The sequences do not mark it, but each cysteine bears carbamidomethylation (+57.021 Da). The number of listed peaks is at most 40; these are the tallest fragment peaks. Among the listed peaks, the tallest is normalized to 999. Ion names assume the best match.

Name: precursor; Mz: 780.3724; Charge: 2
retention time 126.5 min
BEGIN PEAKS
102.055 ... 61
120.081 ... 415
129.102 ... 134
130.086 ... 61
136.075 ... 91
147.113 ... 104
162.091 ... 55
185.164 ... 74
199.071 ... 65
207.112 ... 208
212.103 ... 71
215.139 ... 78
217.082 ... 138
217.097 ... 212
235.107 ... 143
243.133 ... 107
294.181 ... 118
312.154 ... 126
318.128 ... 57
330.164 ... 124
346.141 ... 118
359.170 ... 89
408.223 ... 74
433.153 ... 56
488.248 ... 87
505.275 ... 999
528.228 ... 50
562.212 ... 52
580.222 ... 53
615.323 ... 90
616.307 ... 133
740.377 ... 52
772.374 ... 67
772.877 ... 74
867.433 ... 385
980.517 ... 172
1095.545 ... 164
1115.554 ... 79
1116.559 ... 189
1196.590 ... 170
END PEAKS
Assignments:
y1 +K	147.113
y2 +F	294.181
y3 +N	408.223
y4 +P	505.275
y7 +SFQ	867.433
y8 +L	980.517
y9 +D	1095.545
y10 +T	1196.590
b2 +YA	235.107
b5 +ETD	580.222
y1-H2O	129.102
y1-NH3	130.086
y4-NH3	488.248
y5-NH3	616.307
b2-H2O	217.097
b3-H2O	346.141
b5-H2O	562.212
a2	207.112
internal TD-H2O	199.071
internal PN	212.103
internal TD	217.082
internal TDL-H2O	312.154
internal TDL	330.164
internal PNF	359.170
immonium E	102.055
immonium F	120.081
immonium Y	136.075
Leading candidate: YAETDLSFQPNFK (secure, 99%)
Mods: none | Chemical formula: C72H102N16O23 | Calculated mass: 1558.7304 Da | Precursor error: -0.1 ppm | Intensity explained: 82% | Bonds covered: 9 of 12 | Order not shown by the fragments: Y1-A2, S7-Q9

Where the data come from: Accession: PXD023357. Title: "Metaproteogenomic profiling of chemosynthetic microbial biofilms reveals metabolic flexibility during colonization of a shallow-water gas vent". Experimental condition: organism: microbial mat metagenome (Epsilon- and Gammaproteobacteria); material: filamentous microbial biofilm; setting: shallow-water marine gas vent, about 3 m depth; extract: total protein, Laemmli buffer and urea, in-gel trypsin digest; method: label-free nanoLC-MS/MS, C18, Q Exactive HF, data-dependent acquisition. Enzyme used for proteolysis: trypsin.